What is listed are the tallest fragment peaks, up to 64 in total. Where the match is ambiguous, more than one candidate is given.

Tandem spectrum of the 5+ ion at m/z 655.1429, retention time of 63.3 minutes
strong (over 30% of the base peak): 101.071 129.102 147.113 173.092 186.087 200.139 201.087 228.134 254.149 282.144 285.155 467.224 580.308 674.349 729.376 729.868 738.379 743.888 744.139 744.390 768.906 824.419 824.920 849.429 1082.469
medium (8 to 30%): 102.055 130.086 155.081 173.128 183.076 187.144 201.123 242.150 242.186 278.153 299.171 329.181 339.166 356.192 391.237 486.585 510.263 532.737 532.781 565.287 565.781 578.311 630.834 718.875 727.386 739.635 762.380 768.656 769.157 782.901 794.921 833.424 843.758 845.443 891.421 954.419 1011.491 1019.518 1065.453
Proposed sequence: EAVGQLKPTGKEDTQTLQSLQKENQELMK
Probability correct: 0.90
Alternatives: none found
Modified residues: none | Theoretical neutral mass: 3270.6766 Da | Bonds covered: 13 of 28 | Protein match: Nestin (NES, P48681) | Measured neutral mass: 3270.678 Da | Residues the ladder does not order: E1-A2, V3-K7, P8-Q15, L20-Q21, N24-E26
Fragment matches: y12-NH3^2+ = 729.87, y11^2+ = 674.35, y12^2+ = 738.38, y1-H2O = 129.10, imm Q = 101.07, b5-H2O = 467.22, y22^3+ = 849.43, y1 = 147.11, b3-H2O = 282.14, a2 = 173.09, b6-H2O = 580.31, internal-GQ = 186.09, y12-H2O^2+ = 729.38, internal-AVG = 228.13, b2 = 201.09, internal-VGQ = 285.16, y14^2+ = 845.44, y13^2+ = 794.92, y2 = 278.15, b2-H2O = 183.08, internal-AVGQ = 356.19, internal-LK = 242.19, b16-H2O^2+ = 833.42, internal-GQL = 299.17, y7 = 891.42, y1-NH3 = 130.09, y8 = 1019.52, a1 = 102.06, b4-H2O = 339.17, internal-QL = 242.15, y9-NH3^2+ = 565.78, b15-H2O^2+ = 782.90, y10^2+ = 630.83, y3 = 391.24, internal-SL-CO = 173.13, y8^2+ = 510.26, b14-H2O^2+ = 718.88, internal-LQS = 329.18, internal-SL = 201.12, y6 = 762.38, y9-H2O^2+ = 565.29

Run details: This sample is of Homo sapiens origin. Sample details: method: strong cation exchange fractionation; extract: strong cation exchange peptide fraction; fraction: SCX fraction 4. The protease used was trypsin. Dissociation method: HCD.